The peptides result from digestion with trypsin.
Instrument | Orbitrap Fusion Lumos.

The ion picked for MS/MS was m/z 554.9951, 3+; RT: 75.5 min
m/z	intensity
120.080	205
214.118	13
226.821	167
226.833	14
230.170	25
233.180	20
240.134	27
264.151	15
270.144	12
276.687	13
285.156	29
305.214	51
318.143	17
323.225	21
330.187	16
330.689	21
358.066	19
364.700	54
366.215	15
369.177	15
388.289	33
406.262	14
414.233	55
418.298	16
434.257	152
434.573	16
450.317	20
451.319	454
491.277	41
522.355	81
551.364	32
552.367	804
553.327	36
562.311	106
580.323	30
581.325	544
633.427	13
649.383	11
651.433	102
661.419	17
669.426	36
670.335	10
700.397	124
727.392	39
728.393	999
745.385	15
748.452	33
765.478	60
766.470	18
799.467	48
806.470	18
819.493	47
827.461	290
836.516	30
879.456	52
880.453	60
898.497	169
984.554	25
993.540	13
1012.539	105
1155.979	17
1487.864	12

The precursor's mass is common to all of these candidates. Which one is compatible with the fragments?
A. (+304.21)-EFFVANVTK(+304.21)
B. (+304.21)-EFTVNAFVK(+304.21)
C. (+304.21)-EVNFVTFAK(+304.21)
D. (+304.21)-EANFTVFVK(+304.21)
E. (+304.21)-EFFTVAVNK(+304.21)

A fits best.

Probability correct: 99%
Marked peaks: 728.393 is b(3), 552.367 is y(2), 581.325 is b(2), 451.319 is y(1), 827.461 is b(4), 120.080 is imm(F), 898.497 is b(5), 434.257 is b(1), 700.397 is a(3), 1012.539 is b(6), 651.433 is y(3), 765.478 is y(4), 305.214 is cleaved tag, 799.467 is a(4), 819.493 is y(5)-NH3, 553.327 is a(2), 748.452 is y(4)-NH3, 836.516 is y(5), 285.156 is int(VAN), 406.262 is a(1), 214.118 is int(NV), 276.687 is y(2)^2, 633.427 is y(3)-H2O